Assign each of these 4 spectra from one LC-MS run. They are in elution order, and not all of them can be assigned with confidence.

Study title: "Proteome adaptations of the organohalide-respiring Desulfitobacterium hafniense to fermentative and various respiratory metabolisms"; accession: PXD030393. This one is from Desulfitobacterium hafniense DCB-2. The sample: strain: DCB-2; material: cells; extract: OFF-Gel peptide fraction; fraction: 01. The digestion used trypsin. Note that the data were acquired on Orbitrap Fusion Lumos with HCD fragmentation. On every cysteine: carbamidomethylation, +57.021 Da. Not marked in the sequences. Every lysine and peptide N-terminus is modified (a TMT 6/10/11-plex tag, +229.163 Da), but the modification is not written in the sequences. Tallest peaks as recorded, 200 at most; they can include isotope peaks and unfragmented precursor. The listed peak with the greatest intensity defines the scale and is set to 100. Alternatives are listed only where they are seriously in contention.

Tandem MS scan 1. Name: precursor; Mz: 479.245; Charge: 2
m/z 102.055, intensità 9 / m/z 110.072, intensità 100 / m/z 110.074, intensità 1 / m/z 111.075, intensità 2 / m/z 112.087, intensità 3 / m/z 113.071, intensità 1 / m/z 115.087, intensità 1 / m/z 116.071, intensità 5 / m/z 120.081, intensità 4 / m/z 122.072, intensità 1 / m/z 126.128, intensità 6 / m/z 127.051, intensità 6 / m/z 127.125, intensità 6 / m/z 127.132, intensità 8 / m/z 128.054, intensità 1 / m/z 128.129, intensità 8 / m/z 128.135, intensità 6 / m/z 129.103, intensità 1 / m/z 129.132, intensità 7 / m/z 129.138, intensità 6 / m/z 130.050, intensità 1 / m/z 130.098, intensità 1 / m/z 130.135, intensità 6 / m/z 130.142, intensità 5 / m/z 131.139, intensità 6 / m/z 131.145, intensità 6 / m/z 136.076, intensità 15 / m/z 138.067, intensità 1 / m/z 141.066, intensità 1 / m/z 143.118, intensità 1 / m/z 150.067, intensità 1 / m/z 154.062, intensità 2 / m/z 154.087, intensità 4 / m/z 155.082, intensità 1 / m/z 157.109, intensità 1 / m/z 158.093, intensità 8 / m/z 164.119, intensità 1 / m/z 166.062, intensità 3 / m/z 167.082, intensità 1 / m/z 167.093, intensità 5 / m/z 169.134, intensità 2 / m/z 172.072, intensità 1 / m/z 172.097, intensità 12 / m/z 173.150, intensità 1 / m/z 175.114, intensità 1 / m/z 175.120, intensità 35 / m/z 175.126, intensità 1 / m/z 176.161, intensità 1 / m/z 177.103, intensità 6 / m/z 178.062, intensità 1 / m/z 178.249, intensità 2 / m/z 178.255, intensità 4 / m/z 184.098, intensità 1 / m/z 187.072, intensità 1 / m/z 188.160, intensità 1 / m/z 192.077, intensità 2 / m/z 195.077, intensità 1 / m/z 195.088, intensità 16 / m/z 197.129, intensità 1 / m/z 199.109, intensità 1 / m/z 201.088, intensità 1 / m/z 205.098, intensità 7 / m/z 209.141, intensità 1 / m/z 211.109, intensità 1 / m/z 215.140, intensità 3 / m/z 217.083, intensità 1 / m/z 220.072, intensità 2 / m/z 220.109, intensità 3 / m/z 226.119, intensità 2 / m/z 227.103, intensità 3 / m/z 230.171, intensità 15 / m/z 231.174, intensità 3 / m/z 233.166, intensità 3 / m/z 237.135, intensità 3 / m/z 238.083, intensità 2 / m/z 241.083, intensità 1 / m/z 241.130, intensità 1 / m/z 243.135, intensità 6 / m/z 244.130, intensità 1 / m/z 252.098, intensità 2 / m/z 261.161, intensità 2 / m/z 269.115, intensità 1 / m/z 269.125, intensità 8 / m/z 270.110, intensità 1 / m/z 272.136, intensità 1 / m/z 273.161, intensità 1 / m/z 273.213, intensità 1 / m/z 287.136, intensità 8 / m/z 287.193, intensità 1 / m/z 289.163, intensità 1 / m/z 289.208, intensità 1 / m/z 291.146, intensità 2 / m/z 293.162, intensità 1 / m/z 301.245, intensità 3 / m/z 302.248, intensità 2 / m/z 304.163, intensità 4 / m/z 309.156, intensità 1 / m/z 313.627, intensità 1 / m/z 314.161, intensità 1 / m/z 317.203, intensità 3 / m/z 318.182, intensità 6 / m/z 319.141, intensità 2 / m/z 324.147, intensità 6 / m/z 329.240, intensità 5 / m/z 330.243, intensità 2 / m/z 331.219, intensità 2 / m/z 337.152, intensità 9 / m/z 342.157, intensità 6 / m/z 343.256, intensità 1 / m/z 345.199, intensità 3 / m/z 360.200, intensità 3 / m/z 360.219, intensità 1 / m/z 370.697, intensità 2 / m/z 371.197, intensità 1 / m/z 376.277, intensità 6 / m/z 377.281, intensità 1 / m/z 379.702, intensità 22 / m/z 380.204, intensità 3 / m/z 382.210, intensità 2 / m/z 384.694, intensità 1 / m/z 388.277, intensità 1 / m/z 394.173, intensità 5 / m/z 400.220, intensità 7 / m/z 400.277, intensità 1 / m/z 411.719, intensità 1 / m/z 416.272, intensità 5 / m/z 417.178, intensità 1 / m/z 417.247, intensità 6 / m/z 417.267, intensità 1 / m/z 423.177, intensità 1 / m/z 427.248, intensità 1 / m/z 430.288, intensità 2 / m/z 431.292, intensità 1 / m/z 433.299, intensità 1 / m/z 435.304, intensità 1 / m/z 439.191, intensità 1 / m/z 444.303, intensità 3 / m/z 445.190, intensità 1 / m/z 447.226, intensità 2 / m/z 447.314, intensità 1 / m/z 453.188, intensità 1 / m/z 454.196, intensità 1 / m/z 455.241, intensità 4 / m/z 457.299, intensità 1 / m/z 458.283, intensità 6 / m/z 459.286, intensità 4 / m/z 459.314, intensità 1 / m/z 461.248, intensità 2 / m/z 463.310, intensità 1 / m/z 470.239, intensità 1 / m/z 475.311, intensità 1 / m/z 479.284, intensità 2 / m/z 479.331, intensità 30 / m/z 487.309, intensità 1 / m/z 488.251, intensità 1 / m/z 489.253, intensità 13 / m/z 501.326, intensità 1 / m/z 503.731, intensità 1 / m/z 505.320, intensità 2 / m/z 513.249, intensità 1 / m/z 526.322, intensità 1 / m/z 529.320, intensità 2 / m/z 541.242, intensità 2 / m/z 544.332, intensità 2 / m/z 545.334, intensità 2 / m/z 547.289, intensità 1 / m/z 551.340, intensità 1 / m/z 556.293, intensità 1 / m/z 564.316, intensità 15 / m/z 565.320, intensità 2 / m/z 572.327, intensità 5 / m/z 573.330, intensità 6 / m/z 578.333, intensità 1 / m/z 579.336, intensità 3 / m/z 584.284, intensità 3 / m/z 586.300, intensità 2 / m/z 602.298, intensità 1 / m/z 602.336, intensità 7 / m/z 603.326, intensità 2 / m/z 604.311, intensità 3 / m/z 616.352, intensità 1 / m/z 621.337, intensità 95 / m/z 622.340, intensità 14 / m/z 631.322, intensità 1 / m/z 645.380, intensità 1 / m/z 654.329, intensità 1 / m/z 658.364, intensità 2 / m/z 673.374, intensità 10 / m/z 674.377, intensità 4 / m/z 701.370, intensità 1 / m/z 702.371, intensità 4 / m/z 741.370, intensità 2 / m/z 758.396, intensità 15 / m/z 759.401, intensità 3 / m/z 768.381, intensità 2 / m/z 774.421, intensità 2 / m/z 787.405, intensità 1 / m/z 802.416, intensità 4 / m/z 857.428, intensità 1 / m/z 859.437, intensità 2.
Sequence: no confident match
Precursor neutral mass: 956.475 Da

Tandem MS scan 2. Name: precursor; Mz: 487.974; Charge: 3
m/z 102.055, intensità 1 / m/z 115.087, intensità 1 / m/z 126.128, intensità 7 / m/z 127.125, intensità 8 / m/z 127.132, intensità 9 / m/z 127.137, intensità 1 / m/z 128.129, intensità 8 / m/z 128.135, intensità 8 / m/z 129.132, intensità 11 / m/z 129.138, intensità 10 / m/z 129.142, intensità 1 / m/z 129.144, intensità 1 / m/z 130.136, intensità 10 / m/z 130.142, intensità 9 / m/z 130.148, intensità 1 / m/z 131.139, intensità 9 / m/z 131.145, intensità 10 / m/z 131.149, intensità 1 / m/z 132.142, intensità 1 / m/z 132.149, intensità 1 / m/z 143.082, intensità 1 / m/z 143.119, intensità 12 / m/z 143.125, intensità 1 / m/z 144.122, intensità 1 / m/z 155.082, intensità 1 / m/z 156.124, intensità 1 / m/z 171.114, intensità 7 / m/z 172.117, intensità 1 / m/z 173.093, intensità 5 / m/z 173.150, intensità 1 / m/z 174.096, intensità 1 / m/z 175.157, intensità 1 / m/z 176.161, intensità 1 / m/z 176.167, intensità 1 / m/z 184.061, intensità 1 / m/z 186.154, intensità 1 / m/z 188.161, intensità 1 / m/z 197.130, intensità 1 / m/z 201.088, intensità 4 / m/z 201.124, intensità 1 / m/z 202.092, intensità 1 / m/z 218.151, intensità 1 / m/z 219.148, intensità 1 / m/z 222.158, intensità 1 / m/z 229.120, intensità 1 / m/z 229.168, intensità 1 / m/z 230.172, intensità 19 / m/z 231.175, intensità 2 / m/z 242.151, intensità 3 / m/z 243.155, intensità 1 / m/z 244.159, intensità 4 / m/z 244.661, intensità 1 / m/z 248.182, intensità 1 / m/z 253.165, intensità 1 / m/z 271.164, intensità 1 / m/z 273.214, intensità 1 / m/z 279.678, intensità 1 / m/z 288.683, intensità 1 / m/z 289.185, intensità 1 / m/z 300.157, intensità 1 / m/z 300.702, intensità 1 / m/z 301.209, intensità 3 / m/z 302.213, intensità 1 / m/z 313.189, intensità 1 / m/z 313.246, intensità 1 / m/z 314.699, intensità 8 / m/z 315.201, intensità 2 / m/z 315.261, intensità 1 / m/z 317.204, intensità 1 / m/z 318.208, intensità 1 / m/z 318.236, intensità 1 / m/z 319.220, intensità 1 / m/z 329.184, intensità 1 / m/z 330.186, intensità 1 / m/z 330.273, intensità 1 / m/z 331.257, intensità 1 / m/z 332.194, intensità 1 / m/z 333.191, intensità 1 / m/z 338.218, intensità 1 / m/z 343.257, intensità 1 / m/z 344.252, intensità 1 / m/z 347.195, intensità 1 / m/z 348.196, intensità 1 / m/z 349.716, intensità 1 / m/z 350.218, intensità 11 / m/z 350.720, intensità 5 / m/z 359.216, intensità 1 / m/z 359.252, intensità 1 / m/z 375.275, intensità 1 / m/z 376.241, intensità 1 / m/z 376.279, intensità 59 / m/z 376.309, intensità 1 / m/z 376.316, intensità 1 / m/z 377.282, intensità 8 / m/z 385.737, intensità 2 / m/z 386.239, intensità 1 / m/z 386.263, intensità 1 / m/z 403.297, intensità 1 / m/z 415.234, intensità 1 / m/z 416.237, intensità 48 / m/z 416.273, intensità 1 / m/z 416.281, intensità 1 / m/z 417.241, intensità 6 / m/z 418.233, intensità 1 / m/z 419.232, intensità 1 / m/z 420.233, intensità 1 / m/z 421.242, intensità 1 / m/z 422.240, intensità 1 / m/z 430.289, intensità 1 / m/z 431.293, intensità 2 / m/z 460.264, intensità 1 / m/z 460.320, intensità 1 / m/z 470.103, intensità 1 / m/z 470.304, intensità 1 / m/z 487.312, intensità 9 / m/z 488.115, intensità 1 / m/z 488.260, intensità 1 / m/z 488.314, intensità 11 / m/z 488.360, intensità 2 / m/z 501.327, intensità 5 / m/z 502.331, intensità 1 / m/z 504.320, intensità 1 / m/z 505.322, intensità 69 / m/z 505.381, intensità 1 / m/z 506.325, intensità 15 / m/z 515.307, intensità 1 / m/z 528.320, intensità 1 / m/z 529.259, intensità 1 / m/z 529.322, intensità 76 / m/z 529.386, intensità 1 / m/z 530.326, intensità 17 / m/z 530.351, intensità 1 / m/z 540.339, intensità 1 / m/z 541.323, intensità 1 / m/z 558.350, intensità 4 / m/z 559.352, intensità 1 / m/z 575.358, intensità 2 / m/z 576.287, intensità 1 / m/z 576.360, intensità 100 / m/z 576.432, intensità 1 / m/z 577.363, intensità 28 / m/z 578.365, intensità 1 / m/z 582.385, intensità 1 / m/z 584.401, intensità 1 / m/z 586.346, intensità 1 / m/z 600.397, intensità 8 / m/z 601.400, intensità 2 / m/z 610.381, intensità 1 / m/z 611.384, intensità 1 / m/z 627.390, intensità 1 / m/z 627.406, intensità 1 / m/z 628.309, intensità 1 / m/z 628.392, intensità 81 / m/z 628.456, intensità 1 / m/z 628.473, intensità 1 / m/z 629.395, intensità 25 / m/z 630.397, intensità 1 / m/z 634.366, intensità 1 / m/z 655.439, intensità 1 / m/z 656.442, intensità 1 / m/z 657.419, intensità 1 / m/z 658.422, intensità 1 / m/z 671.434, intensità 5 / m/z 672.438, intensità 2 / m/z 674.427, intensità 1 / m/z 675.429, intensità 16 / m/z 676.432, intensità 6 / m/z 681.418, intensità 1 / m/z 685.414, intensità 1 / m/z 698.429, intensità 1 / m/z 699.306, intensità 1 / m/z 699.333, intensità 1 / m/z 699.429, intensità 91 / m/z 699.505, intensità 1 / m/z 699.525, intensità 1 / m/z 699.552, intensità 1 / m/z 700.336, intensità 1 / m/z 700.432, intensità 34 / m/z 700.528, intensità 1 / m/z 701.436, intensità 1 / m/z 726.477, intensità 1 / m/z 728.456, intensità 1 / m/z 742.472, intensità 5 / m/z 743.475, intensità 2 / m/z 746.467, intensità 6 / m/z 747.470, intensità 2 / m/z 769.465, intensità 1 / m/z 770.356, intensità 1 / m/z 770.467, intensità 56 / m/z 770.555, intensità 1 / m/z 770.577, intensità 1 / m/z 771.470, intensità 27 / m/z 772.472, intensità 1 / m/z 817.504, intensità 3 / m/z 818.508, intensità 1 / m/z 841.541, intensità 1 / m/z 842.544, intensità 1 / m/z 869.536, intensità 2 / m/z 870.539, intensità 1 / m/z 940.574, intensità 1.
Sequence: no reliable match
Precursor neutral mass: 1460.900 Da

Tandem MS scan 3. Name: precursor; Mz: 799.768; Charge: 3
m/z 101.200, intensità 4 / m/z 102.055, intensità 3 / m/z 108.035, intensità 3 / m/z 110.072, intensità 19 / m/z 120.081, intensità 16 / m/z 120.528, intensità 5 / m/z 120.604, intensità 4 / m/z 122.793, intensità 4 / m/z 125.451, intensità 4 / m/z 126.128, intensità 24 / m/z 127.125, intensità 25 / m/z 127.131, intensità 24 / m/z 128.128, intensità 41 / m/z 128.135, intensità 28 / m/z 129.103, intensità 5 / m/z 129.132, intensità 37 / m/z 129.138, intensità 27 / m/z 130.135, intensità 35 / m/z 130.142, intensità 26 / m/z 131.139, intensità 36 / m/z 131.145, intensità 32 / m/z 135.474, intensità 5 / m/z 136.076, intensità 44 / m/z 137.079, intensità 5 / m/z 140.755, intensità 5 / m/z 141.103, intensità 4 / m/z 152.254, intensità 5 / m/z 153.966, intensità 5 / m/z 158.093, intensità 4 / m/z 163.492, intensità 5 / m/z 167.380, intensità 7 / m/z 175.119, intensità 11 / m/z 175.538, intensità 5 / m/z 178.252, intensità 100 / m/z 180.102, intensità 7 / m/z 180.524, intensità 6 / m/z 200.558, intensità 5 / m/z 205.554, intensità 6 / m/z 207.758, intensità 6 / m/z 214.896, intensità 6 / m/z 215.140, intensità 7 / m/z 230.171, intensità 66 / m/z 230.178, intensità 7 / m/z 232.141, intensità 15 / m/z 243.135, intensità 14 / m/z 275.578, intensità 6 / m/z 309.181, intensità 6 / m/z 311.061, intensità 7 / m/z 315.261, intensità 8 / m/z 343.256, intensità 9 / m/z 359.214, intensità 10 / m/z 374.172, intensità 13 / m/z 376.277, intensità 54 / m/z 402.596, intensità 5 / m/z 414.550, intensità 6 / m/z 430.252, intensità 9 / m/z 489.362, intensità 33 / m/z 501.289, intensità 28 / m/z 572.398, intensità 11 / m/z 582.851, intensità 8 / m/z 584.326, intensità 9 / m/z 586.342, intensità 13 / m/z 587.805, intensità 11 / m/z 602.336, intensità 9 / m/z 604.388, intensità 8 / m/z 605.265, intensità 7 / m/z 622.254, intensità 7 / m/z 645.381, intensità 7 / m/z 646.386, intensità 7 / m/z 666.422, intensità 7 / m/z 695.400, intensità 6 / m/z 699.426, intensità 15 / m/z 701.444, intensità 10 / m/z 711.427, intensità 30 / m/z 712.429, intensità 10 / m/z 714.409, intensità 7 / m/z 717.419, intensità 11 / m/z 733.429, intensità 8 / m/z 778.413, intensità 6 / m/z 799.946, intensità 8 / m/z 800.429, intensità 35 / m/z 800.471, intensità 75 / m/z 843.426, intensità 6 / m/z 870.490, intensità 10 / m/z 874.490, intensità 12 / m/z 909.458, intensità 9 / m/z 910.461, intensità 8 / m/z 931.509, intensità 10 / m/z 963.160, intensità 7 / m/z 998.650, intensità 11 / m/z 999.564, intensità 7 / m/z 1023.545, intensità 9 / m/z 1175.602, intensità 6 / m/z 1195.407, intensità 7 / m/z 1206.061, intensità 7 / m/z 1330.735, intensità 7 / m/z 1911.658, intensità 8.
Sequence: EAAPLYGNELM[Oxidation]VVEM[Oxidation]LK
Est. probability: 95%
Modifications: oxidation on M11 and oxidation on M15
Explained intensity: 48%
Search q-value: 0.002
Precursor neutral mass: 2396.282 Da
Stretches of unproven order: P4-L5, N8-M15
Fragment ions:
102.055 → immonium E
126.128 → tag reporter
127.125 → tag reporter
127.131 → tag reporter
128.128 → tag reporter
128.135 → tag reporter
129.132 → tag reporter
129.138 → tag reporter
130.135 → tag reporter
130.142 → tag reporter
131.139 → tag reporter
131.145 → tag reporter
136.076 → immonium Y
137.079 → immonium Y+i
230.171 → intact tag
359.214 → b1
376.277 → y1
430.252 → b2
489.362 → y2
501.289 → b3
572.398 → y3-64
701.444 → y4-64
711.427 → b5
712.429 → b5+i
874.490 → b6
931.509 → b7

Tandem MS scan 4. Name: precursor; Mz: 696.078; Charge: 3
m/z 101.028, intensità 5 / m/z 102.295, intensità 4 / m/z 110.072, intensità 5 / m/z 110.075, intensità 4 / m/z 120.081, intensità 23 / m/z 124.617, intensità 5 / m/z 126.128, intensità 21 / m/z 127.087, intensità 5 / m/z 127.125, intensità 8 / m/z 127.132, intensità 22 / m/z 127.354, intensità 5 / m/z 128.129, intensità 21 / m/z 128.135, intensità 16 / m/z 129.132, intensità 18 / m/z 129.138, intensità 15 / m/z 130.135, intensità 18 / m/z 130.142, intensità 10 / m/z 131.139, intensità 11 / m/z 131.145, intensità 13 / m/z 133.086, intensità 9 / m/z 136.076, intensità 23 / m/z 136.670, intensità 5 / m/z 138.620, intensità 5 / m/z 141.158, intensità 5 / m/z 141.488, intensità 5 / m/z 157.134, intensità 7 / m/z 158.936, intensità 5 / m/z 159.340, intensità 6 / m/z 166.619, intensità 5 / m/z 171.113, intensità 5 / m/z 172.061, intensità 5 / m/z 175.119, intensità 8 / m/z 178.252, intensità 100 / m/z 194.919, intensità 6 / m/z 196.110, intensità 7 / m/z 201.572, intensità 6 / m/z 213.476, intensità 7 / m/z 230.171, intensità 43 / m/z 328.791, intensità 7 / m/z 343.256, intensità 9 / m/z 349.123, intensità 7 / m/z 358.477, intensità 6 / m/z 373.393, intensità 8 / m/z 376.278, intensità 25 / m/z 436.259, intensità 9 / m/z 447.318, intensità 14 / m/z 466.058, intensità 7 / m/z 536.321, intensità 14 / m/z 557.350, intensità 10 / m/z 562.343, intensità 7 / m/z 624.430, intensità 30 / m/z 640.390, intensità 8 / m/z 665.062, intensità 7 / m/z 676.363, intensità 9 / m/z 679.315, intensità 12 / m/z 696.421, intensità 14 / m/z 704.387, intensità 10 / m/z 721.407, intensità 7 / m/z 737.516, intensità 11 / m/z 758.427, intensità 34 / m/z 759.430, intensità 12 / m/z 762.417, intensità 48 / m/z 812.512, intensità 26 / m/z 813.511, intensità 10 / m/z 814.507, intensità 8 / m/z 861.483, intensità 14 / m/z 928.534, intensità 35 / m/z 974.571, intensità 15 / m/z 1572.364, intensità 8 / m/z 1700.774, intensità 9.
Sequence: LVDSNLGIAIVPETFIR
Est. probability: 99%
Modifications: only the fixed ones
Explained intensity: 47%
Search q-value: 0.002
Precursor neutral mass: 2085.212 Da
Stretches of unproven order: V2-D3, S4-N5, L6-G7, I8-A9, P12-E13, T14-I16
Fragment ions:
120.081 → immonium F
126.128 → tag reporter
127.125 → tag reporter
127.132 → tag reporter
128.129 → tag reporter
128.135 → tag reporter
129.132 → tag reporter
129.138 → tag reporter
130.135 → tag reporter
130.142 → tag reporter
131.139 → tag reporter
131.145 → tag reporter
175.119 → y1
230.171 → intact tag
343.256 → b1
536.321 → y4
557.350 → b3
758.427 → b5
759.430 → b5+i
762.417 → y6
861.483 → y7
928.534 → b7
974.571 → y8